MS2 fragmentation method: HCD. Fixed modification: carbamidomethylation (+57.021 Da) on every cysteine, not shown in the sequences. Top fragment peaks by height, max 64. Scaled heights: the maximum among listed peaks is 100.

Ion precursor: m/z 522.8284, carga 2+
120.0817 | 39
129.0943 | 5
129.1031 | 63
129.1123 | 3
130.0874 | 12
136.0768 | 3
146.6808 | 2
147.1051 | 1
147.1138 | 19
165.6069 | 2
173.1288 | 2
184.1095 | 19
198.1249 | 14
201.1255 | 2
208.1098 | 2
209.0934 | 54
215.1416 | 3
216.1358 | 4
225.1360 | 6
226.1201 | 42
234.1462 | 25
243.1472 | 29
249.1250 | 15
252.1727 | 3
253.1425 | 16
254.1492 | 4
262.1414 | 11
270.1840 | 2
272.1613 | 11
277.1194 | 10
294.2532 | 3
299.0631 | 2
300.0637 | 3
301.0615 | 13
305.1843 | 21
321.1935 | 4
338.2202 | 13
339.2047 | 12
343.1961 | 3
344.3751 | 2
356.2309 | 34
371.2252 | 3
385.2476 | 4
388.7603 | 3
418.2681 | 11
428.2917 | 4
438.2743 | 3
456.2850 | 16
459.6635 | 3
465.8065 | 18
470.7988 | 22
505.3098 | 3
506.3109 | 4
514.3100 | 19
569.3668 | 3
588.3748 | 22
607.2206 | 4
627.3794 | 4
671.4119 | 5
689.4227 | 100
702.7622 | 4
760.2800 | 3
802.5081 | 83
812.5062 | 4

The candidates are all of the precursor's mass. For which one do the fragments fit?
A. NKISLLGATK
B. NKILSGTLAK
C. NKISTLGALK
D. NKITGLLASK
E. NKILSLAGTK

NKITGLLASK, candidate D.

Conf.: 99%
What each peak is:
y1-H2O: 129.1031
y1-NH3: 130.0874
y1: 147.1138
internal-IT: 215.1416
y2-H2O: 216.1358
b2-H2O: 225.1360
b2-NH3: 226.1201
y2: 234.1462
b2: 243.1472
internal-ITG-H2O: 254.1492
internal-ITG: 272.1613
y3: 305.1843
b3-H2O: 338.2202
b3-NH3: 339.2047
b3: 356.2309
internal-ITGL: 385.2476
y4: 418.2681
y9++: 465.8065
prec-NH3++: 514.3100
y6: 588.3748
y7-H2O: 671.4119
y7: 689.4227
y8: 802.5081